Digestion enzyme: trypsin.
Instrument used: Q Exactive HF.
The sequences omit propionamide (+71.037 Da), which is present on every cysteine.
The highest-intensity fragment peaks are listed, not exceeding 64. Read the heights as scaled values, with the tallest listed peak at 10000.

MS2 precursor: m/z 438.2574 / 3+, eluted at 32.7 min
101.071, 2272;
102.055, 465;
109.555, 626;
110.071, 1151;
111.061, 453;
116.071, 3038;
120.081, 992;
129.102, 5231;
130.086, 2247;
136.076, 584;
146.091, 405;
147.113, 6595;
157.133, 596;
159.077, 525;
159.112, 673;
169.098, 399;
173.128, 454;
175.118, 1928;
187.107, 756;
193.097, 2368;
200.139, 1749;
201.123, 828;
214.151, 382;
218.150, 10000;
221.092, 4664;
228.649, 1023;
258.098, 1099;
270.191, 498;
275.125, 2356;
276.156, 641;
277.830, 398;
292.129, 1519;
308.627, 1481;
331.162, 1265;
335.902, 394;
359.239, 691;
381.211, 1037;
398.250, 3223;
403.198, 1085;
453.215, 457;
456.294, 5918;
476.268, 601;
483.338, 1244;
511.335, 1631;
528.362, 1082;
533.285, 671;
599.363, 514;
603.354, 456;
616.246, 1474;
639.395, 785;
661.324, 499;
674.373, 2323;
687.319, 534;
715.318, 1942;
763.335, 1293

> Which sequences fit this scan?
RIQLQPTSIEK, probability 99%

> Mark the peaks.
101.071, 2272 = imm Q;
102.055, 465 = imm E;
109.555, 626 = none;
110.071, 1151 = none;
111.061, 453 = none;
116.071, 3038 = none;
120.081, 992 = none;
129.102, 5231 = y1-18;
130.086, 2247 = y1-17;
136.076, 584 = none;
146.091, 405 = none;
147.113, 6595 = y1;
157.133, 596 = none;
159.077, 525 = none;
159.112, 673 = none;
169.098, 399 = none;
173.128, 454 = none;
175.118, 1928 = none;
187.107, 756 = none;
193.097, 2368 = none;
200.139, 1749 = none;
201.123, 828 = none;
214.151, 382 = none;
218.150, 10000 = none;
221.092, 4664 = none;
228.649, 1023 = none;
258.098, 1099 = none;
270.191, 498 = b2;
275.125, 2356 = none;
276.156, 641 = y2;
277.830, 398 = none;
292.129, 1519 = none;
308.627, 1481 = none;
331.162, 1265 = none;
335.902, 394 = none;
359.239, 691 = none;
381.211, 1037 = none;
398.250, 3223 = b3;
403.198, 1085 = none;
453.215, 457 = none;
456.294, 5918 = none;
476.268, 601 = y4;
483.338, 1244 = a4;
511.335, 1631 = b4;
528.362, 1082 = none;
533.285, 671 = none;
599.363, 514 = none;
603.354, 456 = none;
616.246, 1474 = none;
639.395, 785 = b5;
661.324, 499 = none;
674.373, 2323 = y6;
687.319, 534 = none;
715.318, 1942 = none;
763.335, 1293 = none